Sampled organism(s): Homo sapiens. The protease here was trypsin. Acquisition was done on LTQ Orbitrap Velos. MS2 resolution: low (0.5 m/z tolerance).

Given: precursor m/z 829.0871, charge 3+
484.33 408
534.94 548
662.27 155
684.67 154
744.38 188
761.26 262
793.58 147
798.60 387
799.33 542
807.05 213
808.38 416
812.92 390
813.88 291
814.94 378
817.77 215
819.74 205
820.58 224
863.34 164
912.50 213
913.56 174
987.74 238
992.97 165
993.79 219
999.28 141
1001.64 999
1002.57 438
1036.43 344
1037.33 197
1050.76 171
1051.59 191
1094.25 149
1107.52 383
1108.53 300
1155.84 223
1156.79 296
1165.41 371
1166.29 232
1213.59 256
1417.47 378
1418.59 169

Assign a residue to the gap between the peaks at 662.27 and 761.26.
The difference is 98.99, which corresponds to valine (V), residue mass 99.07.

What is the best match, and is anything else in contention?
REEC(cam)SVPVC(cam)GQDRVTVEVIPR (very strong, 99%)

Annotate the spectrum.
m/z 484.33: y4
m/z 534.94: y9(2+)
m/z 662.27: b5
m/z 684.67: y12(2+)
m/z 744.38: b6-NH3
m/z 761.26: b6
m/z 863.34: y15(2+)
m/z 912.50: y8 or y16(2+)
m/z 1001.64: b17(2+)
m/z 1036.43: y18(2+)
m/z 1050.76: y9-H2O or b18(2+)
m/z 1107.52: b19(2+)
m/z 1165.41: y20(2+)
m/z 1417.47: b12
m/z 1418.59: b12 M+1

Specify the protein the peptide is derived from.
Prothrombin (F2, P00735, Bos taurus), residues 179 to 199.

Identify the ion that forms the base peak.
m/z 1001.64 is due to b17(2+), that is, the first 17 residues (REECSVPVCGQDRVTVE), charge 2+.

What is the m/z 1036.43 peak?
m/z 1036.43 = y18(2+); the last 18 residues (CSVPVCGQDRVTVEVIPR), charge 2+.

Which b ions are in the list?
b5, b6, b12, b17 and b19.